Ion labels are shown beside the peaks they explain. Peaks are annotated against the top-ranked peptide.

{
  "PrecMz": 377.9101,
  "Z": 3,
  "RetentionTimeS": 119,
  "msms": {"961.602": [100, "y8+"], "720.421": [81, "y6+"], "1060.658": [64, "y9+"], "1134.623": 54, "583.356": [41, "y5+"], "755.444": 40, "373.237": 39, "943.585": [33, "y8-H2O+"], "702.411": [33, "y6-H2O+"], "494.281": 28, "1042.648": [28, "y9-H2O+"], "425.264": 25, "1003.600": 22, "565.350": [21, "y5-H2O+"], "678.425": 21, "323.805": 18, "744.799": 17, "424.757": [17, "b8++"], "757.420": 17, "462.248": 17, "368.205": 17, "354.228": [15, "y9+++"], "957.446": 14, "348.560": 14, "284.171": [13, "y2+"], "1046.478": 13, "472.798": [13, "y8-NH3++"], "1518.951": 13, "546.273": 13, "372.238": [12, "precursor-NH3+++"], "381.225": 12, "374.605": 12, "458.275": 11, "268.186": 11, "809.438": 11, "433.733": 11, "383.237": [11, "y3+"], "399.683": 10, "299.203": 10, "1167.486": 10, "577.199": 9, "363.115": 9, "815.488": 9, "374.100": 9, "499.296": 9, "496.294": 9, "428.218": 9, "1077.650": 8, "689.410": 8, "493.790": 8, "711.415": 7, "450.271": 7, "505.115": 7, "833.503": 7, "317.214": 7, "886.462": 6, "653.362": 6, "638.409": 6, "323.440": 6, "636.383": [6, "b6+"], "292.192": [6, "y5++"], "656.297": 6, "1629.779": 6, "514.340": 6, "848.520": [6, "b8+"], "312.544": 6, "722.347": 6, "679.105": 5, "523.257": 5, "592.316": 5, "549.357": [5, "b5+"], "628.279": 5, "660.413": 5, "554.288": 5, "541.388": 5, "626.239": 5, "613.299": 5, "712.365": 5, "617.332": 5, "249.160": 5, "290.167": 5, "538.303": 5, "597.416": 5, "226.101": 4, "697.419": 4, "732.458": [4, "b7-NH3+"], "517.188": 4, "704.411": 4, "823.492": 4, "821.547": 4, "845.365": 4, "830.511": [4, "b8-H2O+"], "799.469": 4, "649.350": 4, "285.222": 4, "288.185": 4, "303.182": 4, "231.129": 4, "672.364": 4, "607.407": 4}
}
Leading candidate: AVIKHSLVHK
Posterior probability: 0.99
Theoretical neutral mass: 1130.6924 Da
Precursor mass error: +14.2 ppm
Matched intensity: 39%
Backbone bonds with an ion: 7 of 9
Neutral mass: 1130.708 Da
Residues whose order the peaks leave open: I3-K4, H9-K10

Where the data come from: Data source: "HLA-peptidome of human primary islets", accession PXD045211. Material from Homo sapiens was analysed. The sample: material: pancreatic islets; clinical group: non-diabetic donor; treatment: none (untreated); extract: HLA class I-bound peptides (W6/32 immunoprecipitation). The peptides were measured without protease digestion. Acquired on timsTOF SCP.